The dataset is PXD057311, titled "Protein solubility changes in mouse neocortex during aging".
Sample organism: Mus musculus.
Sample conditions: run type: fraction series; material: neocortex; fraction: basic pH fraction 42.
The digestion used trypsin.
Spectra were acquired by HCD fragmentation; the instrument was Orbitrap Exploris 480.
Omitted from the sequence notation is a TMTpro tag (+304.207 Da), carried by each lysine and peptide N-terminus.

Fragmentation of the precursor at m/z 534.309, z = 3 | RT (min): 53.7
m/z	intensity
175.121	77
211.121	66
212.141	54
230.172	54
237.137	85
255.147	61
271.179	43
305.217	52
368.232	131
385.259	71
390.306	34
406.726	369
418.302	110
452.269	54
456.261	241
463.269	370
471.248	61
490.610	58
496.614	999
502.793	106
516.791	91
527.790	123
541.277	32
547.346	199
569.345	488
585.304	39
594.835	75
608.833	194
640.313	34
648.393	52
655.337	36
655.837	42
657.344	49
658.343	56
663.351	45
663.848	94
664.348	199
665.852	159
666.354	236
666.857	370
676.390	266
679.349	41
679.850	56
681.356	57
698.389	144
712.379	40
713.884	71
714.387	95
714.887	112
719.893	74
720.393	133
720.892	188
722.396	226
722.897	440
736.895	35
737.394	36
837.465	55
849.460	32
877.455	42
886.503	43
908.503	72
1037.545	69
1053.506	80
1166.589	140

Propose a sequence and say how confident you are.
{"LEEAREPSPRL": 0.99}

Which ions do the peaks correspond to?
y2-NH3 271.18, intact tag 305.22, y3-NH3 368.23, y3 385.26, a1 390.31, b1 418.30, b5++ 452.27, y8++ 463.27, b6++ 516.79, y9++ 527.79, b2 547.35, y5 569.35, b8++ 608.83, a3 648.39, b3 676.39, y6-NH3 681.36, y6 698.39, y7-NH3 837.47, b5-NH3 886.50, y8-NH3 908.50, y9-NH3 1037.55, y10-NH3 1166.59